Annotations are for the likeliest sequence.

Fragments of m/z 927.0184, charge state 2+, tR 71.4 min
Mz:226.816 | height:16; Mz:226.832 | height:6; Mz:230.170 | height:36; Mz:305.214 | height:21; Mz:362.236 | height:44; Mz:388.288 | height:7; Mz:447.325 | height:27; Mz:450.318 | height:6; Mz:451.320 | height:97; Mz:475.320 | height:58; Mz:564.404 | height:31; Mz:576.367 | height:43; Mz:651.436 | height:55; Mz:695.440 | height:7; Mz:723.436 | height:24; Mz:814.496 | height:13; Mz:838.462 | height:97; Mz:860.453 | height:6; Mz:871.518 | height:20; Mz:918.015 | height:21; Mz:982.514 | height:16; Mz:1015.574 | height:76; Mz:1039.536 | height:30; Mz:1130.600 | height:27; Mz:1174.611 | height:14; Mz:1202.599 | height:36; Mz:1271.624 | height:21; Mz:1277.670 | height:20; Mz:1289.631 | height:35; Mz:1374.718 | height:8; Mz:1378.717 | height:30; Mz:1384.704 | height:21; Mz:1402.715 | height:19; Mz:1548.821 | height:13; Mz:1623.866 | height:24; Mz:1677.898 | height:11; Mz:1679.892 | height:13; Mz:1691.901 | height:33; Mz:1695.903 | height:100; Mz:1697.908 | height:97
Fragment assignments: 451.320 -> y1 +K[TMTpro], 564.404 -> y2 +I, 651.436 -> y3 +S, 814.496 -> y4 +Y, 871.518 -> y5 +G, 1015.574 -> y7 +SG, 1130.600 -> y8 +D, 1277.670 -> y9 +F, 1378.717 -> y10 +T, 362.236 -> b1 +[TMTpro]-G, 475.320 -> b2 +I, 576.367 -> b3 +T, 723.436 -> b4 +F, 838.462 -> b5 +D, 982.514 -> b7 +SG, 1039.536 -> b8 +G, 1202.599 -> b9 +Y, 1289.631 -> b10 +S, 1402.715 -> b11 +I, 1271.624 -> b10-H2O, 1384.704 -> b11-H2O, 447.325 -> a2, 695.440 -> a4, 1174.611 -> a9, 1374.718 -> a11, 918.015 -> parent-H2O++, 305.214 -> tag ion
Best match: [TMTpro]-GITFDSGGYSIK[TMTpro]
Posterior probability: 0.99
Alternatives: none found
Modifications: a TMTpro tag on the N-terminus and a TMTpro tag on K12 | Calculated mass: 1852.0228 Da | Error: -0.3 ppm | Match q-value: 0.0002

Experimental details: Digestion enzyme: trypsin. Acquisition instrument: Orbitrap Fusion Lumos.